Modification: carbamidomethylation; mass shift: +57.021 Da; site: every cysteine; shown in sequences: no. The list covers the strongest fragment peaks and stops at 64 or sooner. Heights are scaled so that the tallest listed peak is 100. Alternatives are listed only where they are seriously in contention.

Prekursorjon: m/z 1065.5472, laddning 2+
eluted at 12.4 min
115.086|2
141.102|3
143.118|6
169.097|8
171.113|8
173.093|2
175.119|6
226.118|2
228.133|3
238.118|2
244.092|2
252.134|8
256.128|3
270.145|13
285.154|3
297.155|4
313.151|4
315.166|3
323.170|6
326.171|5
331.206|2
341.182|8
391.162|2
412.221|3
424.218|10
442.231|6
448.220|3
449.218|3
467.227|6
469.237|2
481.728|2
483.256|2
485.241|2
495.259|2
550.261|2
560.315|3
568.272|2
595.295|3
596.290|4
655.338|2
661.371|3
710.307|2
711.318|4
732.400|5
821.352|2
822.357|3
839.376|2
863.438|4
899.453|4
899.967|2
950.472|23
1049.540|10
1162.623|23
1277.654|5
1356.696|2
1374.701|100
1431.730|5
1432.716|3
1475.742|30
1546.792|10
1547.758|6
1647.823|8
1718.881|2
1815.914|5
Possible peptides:
* AVGSPATATPDLVSMATTQGVR [0.99]
Modified residues: none
Molecular formula: C89H152N26O32S
Theoretical neutral mass: 2129.0787 Da
Precursor mass error: +0.6 ppm
Backbone bonds with an ion: 18 of 21
Precursor neutral mass: 2129.080 Da
Order not fixed by the main ion series: A1-V2, T18-Q19, G20-V21
Labelled peaks: 175.119 y1, 331.206 y3, 560.315 y5, 661.371 y6, 732.400 y7, 863.438 y8, 950.472 y9, 1049.540 y10, 1162.623 y11, 1277.654 y12, 1374.701 y13, 1475.742 y14, 1546.792 y15, 1647.823 y16, 1718.881 y17, 1815.914 y18, 171.113 b2, 228.133 b3, 315.166 b4, 412.221 b5, 483.256 b6, 655.338 b8, 1356.696 y13-H2O, 899.453 y18-H2O(2+), 297.155 b4-H2O, 143.118 a2, 141.102 int PA-CO, 169.097 int PA, 173.093 int AT, 238.118 int SPA-H2O, 252.134 int PAT-H2O, 256.128 int SPA, 270.145 int PAT, 285.154 int QGV, 313.151 int GSPA, 326.171 int PDL, 341.182 int VGSP, 391.162 int SMAT, 442.231 int PATAT

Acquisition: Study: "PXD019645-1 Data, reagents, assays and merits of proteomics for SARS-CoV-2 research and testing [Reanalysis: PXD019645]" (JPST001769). The data also served to build spectral libraries for DIA and PRM assays of SARS-CoV-2 proteins. Proteins were subjected to digestion with trypsin. The peptides were measured on Orbitrap Fusion Lumos.